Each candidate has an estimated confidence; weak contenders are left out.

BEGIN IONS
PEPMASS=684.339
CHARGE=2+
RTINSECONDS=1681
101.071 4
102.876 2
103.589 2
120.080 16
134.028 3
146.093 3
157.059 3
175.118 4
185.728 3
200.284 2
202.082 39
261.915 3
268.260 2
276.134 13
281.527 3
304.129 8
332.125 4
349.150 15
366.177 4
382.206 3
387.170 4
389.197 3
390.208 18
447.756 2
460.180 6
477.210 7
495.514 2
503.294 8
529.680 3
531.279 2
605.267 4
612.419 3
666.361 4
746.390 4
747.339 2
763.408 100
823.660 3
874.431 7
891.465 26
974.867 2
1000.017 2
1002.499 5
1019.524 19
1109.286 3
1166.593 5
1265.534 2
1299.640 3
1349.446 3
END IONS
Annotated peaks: 763.408 -> y(6) | 202.082 -> b(2) | 891.465 -> y(7) | 1019.524 -> y(8) | 390.208 -> y(3) | 120.080 -> immonium F | 349.150 -> b(3) | 276.134 -> FQ internal | 503.294 -> y(4) | 874.431 -> y(7)-NH3 | 477.210 -> b(4) | 460.180 -> b(4)-NH3 | 1002.499 -> y(8)-NH3 | 1166.593 -> y(9) | 605.267 -> b(5) | 666.361 -> y(5) | 101.071 -> immonium Q | 332.125 -> b(3)-NH3 | 746.390 -> y(6)-NH3 | 175.118 -> y(1) | 382.206 -> y(6) 2+
Peptide call: SNFQQPYITNR, probability 0.99
Modifications: none | Intensity explained: 80% | Bonds covered: 8 of 10 | Protein's organism: Homo sapiens | Neutral mass: 1366.663 Da | Order taken from the database: S1-N2, T9-N10

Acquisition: The sample was prepared from Homo sapiens. The protein sample was treated with trypsin for digestion. Ions fragmented via HCD.